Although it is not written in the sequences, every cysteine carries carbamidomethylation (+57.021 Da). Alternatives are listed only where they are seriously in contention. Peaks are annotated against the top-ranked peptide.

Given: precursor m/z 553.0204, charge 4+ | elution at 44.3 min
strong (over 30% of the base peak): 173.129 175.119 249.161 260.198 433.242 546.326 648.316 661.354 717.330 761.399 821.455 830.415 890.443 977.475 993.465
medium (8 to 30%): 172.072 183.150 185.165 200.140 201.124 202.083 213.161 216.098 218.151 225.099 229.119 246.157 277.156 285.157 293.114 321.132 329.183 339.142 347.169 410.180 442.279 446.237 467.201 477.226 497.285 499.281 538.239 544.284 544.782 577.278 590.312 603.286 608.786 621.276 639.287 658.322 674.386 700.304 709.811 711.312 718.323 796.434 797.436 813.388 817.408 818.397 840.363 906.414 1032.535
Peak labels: y2-H2O (200.140) | y2-NH3 (201.124) | b2 (202.083) | y2 (218.151) | b5-H2O^2 (225.099) | internal GNI (285.157) | b3-H2O (321.132) | y3-NH3 (329.183) | b3 (339.142) | b4 (410.180) | y4 (433.242) | b5 (467.201) | b10^2 (477.226) | b6 (538.239) | y5 (546.326) | b7-H2O (621.276) | b7 (639.287) | y6 (661.354) | b15-NH3^2 (709.811) | b15^2 (718.323) | b9 (840.363) | y10 (1032.535)
Peptide: NSHAGATSNISHSGNIDLSQAK, probability 99%
Error: +0.3 ppm
Explained intensity: 29%
Bonds covered: 14 of 21
Source protein: Autotransporter beta-domain protein (HMPREF0397_1283, D5RDJ8)
Protein positions: 1152-1173
Protein's organism: Fusobacterium nucleatum

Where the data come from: Sample species: Fusobacterium nucleatum subsp. nucleatum ATCC 23726. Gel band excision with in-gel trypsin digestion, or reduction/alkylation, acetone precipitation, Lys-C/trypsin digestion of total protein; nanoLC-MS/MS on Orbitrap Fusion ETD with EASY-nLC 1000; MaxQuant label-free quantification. Enzymatic digestion was performed using trypsin. Tandem mass spectra were obtained on Orbitrap Fusion by means of HCD fragmentation.